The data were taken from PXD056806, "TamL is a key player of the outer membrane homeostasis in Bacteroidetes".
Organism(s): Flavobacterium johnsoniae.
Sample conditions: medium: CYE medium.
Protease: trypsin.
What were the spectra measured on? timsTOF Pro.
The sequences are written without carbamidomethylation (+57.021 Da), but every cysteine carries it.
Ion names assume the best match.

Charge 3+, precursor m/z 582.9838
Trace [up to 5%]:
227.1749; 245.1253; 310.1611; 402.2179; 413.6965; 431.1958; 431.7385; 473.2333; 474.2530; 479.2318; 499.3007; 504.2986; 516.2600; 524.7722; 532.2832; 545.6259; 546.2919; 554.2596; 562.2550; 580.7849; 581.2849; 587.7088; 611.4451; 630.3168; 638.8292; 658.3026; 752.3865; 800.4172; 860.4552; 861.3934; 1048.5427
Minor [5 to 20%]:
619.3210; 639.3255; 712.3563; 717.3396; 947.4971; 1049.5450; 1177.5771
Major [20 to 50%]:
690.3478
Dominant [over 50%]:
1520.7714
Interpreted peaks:
y4	532.2832
y5	619.3210
y5++	310.1611
y6	690.3478
y7++	402.2179
y8	860.4552
y9	947.4971
y9++	474.2530
y10	1048.5427
y10++	524.7722
y11	1177.5771
y12++	638.8292
y13++	712.3563
y14	1520.7714
b2	227.1749
y10-NH3++	516.2600
y11-NH3++	580.7849
y12-NH3++	630.3168
y14-NH3++	752.3865
y11-NH3++ isotope	581.2849
Rank 1: ILPFVETSGLASDNRK (very strong)
Calculated monoisotopic mass: 1745.9312 Da | Bond coverage: 11 of 15 | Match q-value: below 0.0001 | Observed mass: 1745.930 Da | Order not fixed by the main ion series: D13-K16